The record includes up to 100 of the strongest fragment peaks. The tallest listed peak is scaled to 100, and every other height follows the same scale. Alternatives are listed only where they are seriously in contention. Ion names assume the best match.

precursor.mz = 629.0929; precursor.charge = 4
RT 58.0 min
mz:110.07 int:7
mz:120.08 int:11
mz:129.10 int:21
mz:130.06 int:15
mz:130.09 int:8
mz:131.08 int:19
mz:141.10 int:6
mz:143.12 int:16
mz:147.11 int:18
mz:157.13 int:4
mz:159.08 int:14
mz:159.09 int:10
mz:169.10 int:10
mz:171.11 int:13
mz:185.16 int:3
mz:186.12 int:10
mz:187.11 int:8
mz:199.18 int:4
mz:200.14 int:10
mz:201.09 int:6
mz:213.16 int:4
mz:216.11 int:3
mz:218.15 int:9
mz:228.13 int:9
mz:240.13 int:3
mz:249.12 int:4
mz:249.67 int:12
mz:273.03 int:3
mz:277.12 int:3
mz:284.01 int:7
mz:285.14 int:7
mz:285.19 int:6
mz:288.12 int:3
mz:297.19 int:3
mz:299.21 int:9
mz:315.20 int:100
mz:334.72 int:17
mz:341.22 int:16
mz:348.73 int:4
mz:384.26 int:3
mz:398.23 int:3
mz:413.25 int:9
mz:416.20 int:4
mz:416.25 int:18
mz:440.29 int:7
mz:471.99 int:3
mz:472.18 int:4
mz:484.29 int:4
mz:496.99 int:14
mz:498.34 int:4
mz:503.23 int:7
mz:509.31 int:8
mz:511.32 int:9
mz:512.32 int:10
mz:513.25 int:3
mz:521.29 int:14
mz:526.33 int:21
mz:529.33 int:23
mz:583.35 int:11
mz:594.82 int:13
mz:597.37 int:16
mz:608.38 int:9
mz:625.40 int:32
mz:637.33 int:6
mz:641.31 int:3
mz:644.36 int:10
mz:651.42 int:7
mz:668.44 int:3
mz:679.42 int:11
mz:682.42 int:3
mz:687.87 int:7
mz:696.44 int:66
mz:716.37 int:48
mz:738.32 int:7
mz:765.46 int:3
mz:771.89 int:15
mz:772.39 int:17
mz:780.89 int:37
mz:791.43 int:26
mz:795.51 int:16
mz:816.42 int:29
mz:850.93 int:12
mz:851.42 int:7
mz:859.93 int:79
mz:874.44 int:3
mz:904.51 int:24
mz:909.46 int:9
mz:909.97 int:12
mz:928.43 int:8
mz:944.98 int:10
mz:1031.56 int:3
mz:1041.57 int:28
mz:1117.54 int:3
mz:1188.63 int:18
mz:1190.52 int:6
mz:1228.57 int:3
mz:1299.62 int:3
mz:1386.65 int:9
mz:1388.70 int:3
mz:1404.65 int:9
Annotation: immonium H (110.07) | immonium F (120.08) | y1-H2O (129.10) | y1-NH3 (130.09) | internal-SA-CO (131.08) | internal-VA-CO (143.12) | y1 (147.11) | internal-SA (159.08) | immonium W (159.09) | b2-NH3 (169.10) | internal-VA (171.11) | internal-LV-CO (185.16) | b2 (186.12) | internal-VS (187.11) | y2-H2O (200.14) | internal-AE (201.09) | internal-LV (213.16) | y2 (218.15) | internal-NL (228.13) | internal-FH (285.14) | internal-SAE (288.12) | y3-H2O (297.19) | y3 (315.20) | internal-NLL (341.22) | b7^2 (348.73) | b4 (413.25) | y4 (416.25) | internal-NLLV (440.29) | a5 (498.34) | b5-NH3 (509.31) | y5-H2O (511.32) | internal-HLFD (513.25) | y9^2 (521.29) | b5 (526.33) | y5 (529.33) | y10^2 (594.82) | b6-NH3 (608.38) | b6 (625.40) | y6 (644.36) | a7 (668.44) | b7-NH3 (679.42) | y11^2 (687.87) | b7 (696.44) | y12^2 (716.37) | y13-H2O^2 (771.89) | y13-NH3^2 (772.39) | y13^2 (780.89) | y7 (791.43) | b8 (795.51) | y14^2 (816.42) | y15-NH3^2 (851.42) | y15^2 (859.93) | y8 (904.51) | y16^2 (909.46) | y16^2 isotope (909.97) | y17^2 (944.98) | y9 (1041.57) | y10 (1188.63)
Assignment: GKNLLVAVSAEGWFHLFDLTPAK [98%]
Error: -2.1 ppm; From protein: KICSTOR complex protein ITFG2 (ITFG2, Q969R8); Taxon: Homo sapiens

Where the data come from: The sample was obtained from Homo sapiens. The sample was digested using trypsin. Frag. method: HCD.